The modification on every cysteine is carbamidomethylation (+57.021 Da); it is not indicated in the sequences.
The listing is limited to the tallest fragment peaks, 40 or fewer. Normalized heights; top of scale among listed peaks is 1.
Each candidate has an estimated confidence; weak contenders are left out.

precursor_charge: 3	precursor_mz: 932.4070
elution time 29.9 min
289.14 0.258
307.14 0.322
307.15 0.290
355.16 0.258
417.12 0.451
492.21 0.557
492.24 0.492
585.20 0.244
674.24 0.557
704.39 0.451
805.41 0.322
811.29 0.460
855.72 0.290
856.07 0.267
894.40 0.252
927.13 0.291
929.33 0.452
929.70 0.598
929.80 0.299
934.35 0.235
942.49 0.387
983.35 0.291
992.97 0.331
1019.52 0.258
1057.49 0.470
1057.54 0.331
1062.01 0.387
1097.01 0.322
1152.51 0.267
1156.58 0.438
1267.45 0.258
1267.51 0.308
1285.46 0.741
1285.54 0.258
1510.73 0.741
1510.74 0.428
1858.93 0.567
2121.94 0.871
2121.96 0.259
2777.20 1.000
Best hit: DDADWAHGDSSQPEQVDHTLVGQCK - 99%
PTMs: only the fixed ones
Chemical formula: C115H171N35O45S
Theoretical neutral mass: 2794.1889 Da
Precursor mass error: +3.7 ppm
Explained intensity: 48%
Protein: Meprin A subunit alpha (Mep1a, P28825)
Location: 284-308
Species: Mus musculus
Order not fixed by the main ion series: A3-D4, G8-D9, S10-Q12, P13-Q15, L20-V21, G22-K25
Annotated peaks: 289.14 = y_2-H2O; 355.16 = int. QPE; 417.12 = b_4; 585.20 = b_5-H2O; 674.24 = b_6; 704.39 = y_6; 805.41 = y_7; 811.29 = b_7; 855.72 = y_23^3+; 942.49 = y_8; 983.35 = b_9; 992.97 = y_18^2+; 1057.49 = y_9; 1097.01 = y_20^2+; 1152.51 = b_21^2+; 1156.58 = y_10; 1267.45 = b_12-H2O; 1285.46 = b_12; 1510.73 = y_13; 2121.96 = y_19

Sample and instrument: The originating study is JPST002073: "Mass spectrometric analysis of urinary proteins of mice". The sample is from Mus musculus. Recorded for this sample: material: urine. The proteins were cleaved with trypsin. For these measurements the instrument was TripleTOF 5600.